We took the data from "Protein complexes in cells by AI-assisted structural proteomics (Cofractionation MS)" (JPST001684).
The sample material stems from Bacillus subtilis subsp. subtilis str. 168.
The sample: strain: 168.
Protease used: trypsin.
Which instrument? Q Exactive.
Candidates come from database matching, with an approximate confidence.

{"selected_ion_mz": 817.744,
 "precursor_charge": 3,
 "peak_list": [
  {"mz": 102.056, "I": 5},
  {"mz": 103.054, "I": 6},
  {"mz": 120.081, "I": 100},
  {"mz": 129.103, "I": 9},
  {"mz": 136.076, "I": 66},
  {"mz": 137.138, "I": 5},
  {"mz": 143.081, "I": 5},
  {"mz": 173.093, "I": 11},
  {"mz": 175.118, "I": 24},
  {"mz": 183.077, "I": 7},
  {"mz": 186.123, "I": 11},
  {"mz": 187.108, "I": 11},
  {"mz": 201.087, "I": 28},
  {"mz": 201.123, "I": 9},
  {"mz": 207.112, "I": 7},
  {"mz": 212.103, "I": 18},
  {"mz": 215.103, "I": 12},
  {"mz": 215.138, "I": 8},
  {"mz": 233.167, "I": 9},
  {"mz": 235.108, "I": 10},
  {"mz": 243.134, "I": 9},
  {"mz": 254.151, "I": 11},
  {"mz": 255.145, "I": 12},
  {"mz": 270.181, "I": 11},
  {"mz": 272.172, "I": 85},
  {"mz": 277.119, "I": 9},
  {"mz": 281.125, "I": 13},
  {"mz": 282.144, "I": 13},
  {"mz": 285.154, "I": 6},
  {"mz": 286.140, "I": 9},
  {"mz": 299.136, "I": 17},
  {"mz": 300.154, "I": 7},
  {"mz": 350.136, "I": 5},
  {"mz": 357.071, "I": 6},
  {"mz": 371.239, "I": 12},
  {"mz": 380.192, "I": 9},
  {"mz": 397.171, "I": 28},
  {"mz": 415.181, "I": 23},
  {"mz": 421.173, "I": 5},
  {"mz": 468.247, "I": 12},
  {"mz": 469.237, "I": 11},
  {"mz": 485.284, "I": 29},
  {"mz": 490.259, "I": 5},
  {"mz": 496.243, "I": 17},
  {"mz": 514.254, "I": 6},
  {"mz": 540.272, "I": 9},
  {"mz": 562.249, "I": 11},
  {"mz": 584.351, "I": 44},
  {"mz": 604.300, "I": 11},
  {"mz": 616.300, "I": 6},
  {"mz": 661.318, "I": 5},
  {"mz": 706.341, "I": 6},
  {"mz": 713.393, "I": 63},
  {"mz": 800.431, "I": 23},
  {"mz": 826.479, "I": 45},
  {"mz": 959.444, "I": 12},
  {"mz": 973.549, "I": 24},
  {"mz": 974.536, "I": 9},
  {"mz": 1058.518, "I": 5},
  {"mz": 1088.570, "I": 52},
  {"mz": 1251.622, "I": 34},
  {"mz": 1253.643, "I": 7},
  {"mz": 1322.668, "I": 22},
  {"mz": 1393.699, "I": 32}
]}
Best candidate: EAVDVFPNSVAAYDFLEVNVPR
Estimated probability: 99%
Modified residues: none
Chemical formula: C112H167N27O35
Calculated monoisotopic mass: 2450.2118 Da
Explained intensity: 84%
Bonds covered: 18 of 21
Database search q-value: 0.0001
Protein match: Ribonuclease Z (rnz, P54548)
Protein positions: 285-306
Order not fixed by the main ion series: E1-A2, P7-S9
Fragment matches:
* 175.118 = y1
* 272.172 = y2
* 371.239 = y3
* 186.123 = y3++
* 485.284 = y4
* 584.351 = y5
* 713.393 = y6
* 826.479 = y7
* 973.549 = y8
* 1088.570 = y9
* 1251.622 = y10
* 1322.668 = y11
* 1393.699 = y12
* 201.087 = b2
* 300.154 = b3
* 415.181 = b4
* 514.254 = b5
* 661.318 = b6
* 959.444 = b9
* 1058.518 = b10
* 255.145 = y2-NH3
* 183.077 = b2-H2O
* 282.144 = b3-H2O
* 397.171 = b4-H2O
* 496.243 = b5-H2O
* 102.056 = a1
* 173.093 = a2
* 143.081 = int(AA)
* 187.108 = int(SV)
* 207.112 = int(AY-CO)
* 212.103 = int(PN)
* 215.103 = int(VD)
* 215.138 = int(LE-CO)
* 235.108 = int(AY)
* 243.134 = int(LE)
* 281.125 = int(PNS-H2O)
* 286.140 = int(AVD)
* 299.136 = int(PNS)
* 350.136 = int(AYD)
* 421.173 = int(AAYD)
* 469.237 = int(PNSVA)
* 540.272 = int(PNSVAA)
* 120.081 = imm. F
* 136.076 = imm. Y